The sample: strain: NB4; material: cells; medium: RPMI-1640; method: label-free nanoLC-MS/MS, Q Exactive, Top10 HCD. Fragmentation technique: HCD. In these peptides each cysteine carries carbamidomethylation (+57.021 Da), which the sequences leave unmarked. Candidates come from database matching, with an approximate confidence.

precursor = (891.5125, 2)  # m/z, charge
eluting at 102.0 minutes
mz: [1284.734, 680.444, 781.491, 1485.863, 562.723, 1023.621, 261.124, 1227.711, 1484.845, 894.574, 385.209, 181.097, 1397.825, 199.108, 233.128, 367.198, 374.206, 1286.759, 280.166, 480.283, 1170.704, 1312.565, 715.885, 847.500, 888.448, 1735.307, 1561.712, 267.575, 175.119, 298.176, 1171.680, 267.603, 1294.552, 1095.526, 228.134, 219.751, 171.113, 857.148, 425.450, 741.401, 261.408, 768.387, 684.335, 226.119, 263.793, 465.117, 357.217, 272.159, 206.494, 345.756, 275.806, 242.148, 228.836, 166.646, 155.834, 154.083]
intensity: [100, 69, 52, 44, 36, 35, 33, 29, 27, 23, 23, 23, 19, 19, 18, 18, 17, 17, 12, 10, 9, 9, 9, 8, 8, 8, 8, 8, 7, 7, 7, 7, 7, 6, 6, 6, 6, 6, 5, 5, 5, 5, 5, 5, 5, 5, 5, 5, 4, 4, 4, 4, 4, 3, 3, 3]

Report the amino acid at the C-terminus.
R = arginine.

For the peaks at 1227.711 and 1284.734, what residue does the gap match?
The distance between the peaks is 57.023, which fits the residue mass of glycine (G), 57.021.

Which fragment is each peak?
y1+ +R 175.119
y6+ 680.444
y7+ +T 781.491
y8+ +I 894.574
y9+ +E 1023.621
y11+ +GF 1227.711
y12+ +G 1284.734
y13+ +L 1397.825
y14+ +S 1484.845
b2+ +PT 199.108
b3+ +V 298.176
b4+ +S 385.209
b9+ 888.448
b2-H2O+ 181.097
b3-H2O+ 280.166
b4-H2O+ 367.198
b5-H2O+ 480.283
b8-H2O+ 741.401
a2+ 171.113
internal LGG 228.134

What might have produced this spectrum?
PTVSLGGFEITPPVVLR (99%)

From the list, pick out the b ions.
b2, b3, b4 and b9.

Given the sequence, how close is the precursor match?
Using the theoretical m/z of 891.5116, one obtains an error of +1.0 ppm.

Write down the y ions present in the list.
y1, y6, y7, y8, y9, y11, y12, y13 and y14.

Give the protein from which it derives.
Nucleophosmin (NPM1, P06748), residues 85 to 101.